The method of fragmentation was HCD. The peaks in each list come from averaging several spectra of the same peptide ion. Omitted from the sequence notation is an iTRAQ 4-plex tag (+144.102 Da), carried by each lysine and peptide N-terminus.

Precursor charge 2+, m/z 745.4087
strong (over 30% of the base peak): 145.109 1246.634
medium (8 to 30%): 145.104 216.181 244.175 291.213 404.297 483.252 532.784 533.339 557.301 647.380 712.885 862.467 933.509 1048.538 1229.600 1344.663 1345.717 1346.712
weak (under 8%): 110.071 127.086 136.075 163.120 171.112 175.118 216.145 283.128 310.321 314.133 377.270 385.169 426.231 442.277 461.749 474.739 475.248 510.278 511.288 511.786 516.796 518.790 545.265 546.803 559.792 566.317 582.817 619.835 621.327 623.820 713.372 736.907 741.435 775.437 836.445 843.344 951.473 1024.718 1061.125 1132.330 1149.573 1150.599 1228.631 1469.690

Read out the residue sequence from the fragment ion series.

In neutral form, the 2+ precursor at m/z 745.4087 has a mass of 1488.803 Da.

From the C-terminus, the y series, with water plus one proton (19.018) as its origin:
y1 291.213: +272.195 = K(+144.10)
y2 404.297: +113.084 = L/I
y3 533.339: +129.042 = E
y4 647.380: +114.041 = N
y5 775.437: +128.057 = Q
y6 862.467: +87.030 = S
y7 933.509: +71.042 = A
y8 1048.538: +115.029 = D
y9 1149.573: +101.035 = T
y10 1246.634: +97.061 = P
Difference between MH+ and the last y ion: 243.18 = V with the terminal +144.10

b series, N-terminal residue first, counted from a proton (1.007):
b1 244.175: +243.168 = V with the terminal +144.10
b3 442.277: +198.102 = possibly P + T
b4 557.301: +115.024 = D

The sequence assigned to this spectrum is VPTDASQNEIK, and its computed mass is 1488.803 Da. The steps do not tell L from I, so the letters chosen there are not shown by the ladders.

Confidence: 0.99
Identified fragments:
y1 291.213
y2 404.297
y3 533.339
y4 647.380
y5 775.437
y6 862.467
y7 933.509
y8 1048.538
y9 1149.573
y10 1246.634
y10 2+ 623.820
b1 244.175
b3 442.277
b4 557.301
y10-H2O 1228.631
y10-NH3 1229.600
a1 216.181
PTD internal 314.133
PTDA internal 385.169
cleaved tag 145.109